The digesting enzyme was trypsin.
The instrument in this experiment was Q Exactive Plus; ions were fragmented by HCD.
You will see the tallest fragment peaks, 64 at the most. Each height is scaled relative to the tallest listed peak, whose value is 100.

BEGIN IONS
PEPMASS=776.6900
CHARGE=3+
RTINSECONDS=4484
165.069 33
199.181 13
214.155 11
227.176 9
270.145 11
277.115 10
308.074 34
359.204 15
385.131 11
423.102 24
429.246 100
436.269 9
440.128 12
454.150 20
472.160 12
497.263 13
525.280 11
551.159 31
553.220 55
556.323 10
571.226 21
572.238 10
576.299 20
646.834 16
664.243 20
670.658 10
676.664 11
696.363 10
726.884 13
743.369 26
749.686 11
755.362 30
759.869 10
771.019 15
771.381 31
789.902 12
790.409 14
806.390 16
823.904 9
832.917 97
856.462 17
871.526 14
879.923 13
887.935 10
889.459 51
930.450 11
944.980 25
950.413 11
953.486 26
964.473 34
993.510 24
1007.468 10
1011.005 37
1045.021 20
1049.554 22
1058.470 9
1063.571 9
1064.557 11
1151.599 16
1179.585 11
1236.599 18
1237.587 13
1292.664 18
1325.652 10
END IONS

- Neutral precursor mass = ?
  In daltons, 2327.048, from (m/z − 1.00728) × 3.

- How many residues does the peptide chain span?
  A total of 21 residues.

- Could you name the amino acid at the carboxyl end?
  The residue is lysine (K).

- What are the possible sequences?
  M(+15.99)C(+57.02)DQISDAVLDAHLAQDPNAK
P(correct): 99%
Alternative assignments: none found

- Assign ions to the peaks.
  429.246 (y4); 743.369 (y7); 856.462 (y8); 993.510 (y9); 497.263 (y9^2); 1064.557 (y10); 1179.585 (y11); 1292.664 (y12); 646.834 (y12^2); 696.363 (y13^2); 832.917 (y16^2); 889.459 (y17^2); 953.486 (y18^2); 1011.005 (y19^2); 308.074 (b2); 423.102 (b3); 551.159 (b4); 664.243 (b5); 950.413 (b17^2); 823.904 (y16-H2O^2); 944.980 (y18-NH3^2); 755.362 (p-CH4SO^3); 771.019 (p-NH3^3)

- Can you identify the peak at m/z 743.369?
  m/z 743.369: y7, the last 7 residues (AQDPNAK), charge 1+.

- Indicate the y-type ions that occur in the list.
  y4, y7, y8, y9, y10, y11, y12, y13, y16, y17, y18 and y19.

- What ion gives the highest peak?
  m/z 429.246 = y4; the last 4 residues (PNAK), charge 1+.